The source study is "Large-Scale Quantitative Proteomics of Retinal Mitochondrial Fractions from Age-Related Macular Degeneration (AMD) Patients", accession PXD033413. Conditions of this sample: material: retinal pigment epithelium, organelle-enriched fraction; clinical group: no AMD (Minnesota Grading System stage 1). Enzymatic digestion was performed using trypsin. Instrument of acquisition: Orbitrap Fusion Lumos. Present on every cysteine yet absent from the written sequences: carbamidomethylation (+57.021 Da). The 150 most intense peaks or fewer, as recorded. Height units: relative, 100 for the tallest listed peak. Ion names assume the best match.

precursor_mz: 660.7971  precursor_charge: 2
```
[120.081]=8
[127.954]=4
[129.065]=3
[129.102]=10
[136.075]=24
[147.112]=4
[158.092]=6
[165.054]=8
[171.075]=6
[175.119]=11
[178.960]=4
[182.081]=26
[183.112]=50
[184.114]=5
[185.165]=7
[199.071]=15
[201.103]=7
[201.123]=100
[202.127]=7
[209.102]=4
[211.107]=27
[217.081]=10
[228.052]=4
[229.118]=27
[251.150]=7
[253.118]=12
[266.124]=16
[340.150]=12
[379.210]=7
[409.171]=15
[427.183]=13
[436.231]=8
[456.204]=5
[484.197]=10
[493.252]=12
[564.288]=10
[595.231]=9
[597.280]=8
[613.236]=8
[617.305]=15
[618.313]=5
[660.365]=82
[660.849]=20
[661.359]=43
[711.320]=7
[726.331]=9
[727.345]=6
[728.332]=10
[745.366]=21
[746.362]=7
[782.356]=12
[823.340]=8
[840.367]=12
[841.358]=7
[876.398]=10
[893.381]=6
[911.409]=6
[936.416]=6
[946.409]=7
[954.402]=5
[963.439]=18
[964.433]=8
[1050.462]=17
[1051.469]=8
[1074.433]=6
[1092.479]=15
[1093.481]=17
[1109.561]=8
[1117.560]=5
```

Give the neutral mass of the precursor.
Taking the proton mass 1.00728 off the m/z and then multiplying by 2 gives 1319.580 Da.

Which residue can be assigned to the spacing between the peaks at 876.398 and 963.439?
That is a gap of 87.041, so it matches serine (S) (residue mass 87.032).

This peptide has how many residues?
Peptide length = 12 residues.

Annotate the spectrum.
129.07 internal GA, 136.08 immonium Y, 182.08 y1, 199.07 internal ES-H2O, 201.12 a2, 202.13 a2+i, 209.10 internal AH, 211.11 b2-H2O, 217.08 internal ES, 229.12 b2, 251.15 internal HL, 253.12 y2, 266.12 internal GAH, 340.15 b3-H2O, 379.21 internal GAHL, 427.18 b4-H2O, 436.23 internal AHLN, 617.31 y5, 618.31 y5+i, 728.33 y7-NH3, 745.37 y7, 823.34 b8-H2O, 841.36 b8, 876.40 y8, 936.42 b9-H2O, 946.41 y9-NH3, 963.44 y9, 1050.46 b10-H2O, 1051.47 b10-H2O+i, 1092.48 y10, 1093.48 y10+i

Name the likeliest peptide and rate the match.
#1 EVESMGAHLNAY [very strong, 99%]

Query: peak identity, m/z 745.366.
The peak at m/z 745.366 is assigned to y7, which represents the last 7 residues (GAHLNAY), charge 1+.

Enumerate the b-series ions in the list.
b2 and b8.

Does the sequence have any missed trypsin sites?
Count: 0.